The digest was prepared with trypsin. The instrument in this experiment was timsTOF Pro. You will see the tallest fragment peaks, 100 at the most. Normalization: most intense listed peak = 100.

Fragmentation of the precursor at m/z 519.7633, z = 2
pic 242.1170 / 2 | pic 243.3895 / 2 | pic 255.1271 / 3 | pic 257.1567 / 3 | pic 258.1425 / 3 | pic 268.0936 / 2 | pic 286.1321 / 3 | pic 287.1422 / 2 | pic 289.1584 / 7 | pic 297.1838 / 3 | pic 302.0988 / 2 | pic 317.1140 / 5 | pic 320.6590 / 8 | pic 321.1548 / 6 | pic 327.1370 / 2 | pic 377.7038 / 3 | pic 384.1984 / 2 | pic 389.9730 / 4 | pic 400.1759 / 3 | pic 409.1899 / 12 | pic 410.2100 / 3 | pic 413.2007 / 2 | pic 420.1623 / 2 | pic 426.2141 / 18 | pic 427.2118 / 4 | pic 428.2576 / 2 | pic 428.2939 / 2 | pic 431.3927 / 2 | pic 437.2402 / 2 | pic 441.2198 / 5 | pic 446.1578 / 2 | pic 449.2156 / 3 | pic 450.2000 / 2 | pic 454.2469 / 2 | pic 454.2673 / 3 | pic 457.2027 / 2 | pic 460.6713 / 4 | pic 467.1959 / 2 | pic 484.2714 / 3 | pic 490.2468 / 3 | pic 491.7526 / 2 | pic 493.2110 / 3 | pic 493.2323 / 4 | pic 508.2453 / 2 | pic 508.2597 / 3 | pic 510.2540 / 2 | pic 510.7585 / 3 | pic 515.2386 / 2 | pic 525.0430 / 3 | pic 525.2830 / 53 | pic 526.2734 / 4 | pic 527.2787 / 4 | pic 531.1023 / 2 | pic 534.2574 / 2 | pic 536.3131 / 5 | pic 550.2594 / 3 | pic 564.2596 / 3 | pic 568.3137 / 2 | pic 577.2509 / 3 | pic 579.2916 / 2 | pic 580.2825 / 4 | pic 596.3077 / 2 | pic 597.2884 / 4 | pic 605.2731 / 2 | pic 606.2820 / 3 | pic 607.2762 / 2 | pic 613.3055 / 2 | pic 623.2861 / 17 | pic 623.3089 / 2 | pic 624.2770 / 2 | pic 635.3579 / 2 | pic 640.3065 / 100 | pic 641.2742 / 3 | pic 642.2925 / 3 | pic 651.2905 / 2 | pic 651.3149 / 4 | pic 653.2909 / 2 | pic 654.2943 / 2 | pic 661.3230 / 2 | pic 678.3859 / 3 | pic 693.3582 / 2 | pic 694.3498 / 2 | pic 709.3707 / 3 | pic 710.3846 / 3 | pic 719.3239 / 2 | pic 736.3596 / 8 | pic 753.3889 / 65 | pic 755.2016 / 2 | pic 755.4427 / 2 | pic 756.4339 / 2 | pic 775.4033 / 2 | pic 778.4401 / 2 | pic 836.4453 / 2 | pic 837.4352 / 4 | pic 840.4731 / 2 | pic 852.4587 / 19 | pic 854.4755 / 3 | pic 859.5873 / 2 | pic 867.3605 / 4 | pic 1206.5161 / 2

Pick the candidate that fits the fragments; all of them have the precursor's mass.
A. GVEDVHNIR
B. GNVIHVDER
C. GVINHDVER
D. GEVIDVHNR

Candidate D. The b and y ions that match come to 1 for A, 0 for B, 0 for C and 7 for D.

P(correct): 0.99
Annotation:
mz,ion
258.1425,a3
286.1321,b3
289.1584,y2
320.6590,y5 2+
409.1899,y3-NH3
426.2141,y3
508.2597,y4-NH3
510.7585,parent-H2O 2+
525.2830,y4
613.3055,b6
623.2861,y5-NH3
640.3065,y5
736.3596,y6-NH3
753.3889,y6
852.4587,y7